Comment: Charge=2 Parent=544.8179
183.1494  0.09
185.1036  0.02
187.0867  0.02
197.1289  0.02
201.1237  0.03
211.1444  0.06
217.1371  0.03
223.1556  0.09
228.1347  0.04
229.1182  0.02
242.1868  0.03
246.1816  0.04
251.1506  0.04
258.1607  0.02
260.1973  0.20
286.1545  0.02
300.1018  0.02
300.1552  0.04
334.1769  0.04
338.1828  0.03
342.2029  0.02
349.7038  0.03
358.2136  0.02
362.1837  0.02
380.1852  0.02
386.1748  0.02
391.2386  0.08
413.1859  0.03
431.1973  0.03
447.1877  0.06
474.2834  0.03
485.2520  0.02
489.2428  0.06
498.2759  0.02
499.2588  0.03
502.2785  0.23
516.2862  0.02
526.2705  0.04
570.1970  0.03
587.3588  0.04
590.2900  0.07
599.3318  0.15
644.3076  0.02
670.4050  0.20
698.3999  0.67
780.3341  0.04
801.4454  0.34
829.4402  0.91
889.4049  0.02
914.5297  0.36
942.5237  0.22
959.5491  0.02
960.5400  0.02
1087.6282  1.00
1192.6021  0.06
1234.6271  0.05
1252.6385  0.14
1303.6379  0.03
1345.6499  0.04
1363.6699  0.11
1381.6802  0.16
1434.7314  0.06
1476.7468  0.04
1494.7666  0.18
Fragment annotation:
260.1973  y2
391.2386  y3
587.3588  y5
185.1036  b1
502.2785  b4
599.3318  b5
698.3999  b6
349.7038  b6^2
829.4402  b7
942.5237  b8
242.1868  y2-H2O
338.1828  b3-NH3
485.2520  b4-NH3
474.2834  a4
670.4050  a6
801.4454  a7
914.5297  a8
Ranking: {"(+27.99)-RIGFPVMIK": 0.70}
Measured neutral mass: 1087.621 Da

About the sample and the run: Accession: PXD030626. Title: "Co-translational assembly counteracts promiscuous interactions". The sample is from Saccharomyces cerevisiae. Recorded for this sample: material: affinity pull-down eluate. Digestion was done with trypsin. The peptides were measured on Orbitrap Fusion Lumos. Fragments with a clear isotope pattern were recalculated as singly charged ions.